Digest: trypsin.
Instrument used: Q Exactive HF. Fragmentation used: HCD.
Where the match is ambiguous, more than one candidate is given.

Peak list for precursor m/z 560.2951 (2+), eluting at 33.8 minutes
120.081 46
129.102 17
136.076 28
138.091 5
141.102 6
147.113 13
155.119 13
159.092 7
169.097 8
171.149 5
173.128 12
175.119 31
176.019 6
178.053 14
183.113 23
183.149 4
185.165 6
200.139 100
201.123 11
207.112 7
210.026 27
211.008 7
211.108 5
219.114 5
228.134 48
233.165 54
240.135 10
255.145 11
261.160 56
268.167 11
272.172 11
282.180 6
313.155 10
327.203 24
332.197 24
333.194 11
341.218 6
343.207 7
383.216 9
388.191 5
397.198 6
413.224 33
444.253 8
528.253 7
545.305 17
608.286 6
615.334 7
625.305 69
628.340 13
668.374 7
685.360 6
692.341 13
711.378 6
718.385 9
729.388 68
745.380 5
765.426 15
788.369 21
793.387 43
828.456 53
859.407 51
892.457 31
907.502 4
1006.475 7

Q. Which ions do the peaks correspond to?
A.
- y1, 175.119
- y2, 272.172
- y3, 343.207
- y4, 444.253
- y5, 545.305
- y6, 692.341
- y7, 793.387
- y7^2, 397.198
- y8, 892.457
- b2, 228.134
- b3, 327.203
- y2-17, 255.145
- y6-64, 628.340
- y7-64, 729.388
- y7-18^2, 388.191
- y8-64, 828.456
- b2-17, 211.108
- a2, 200.139

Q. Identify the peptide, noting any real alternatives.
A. {"NLVTM[Oxidation]TTAPR": "firm"}
Probable second peptide in the scan: LFAYPDTHR, charge 2, m/z 560.28; its peaks: b2 261.160, b3 332.197, y3 413.224, y4 528.253, y5 625.305, y6 788.369, y7 859.407, y8 1006.475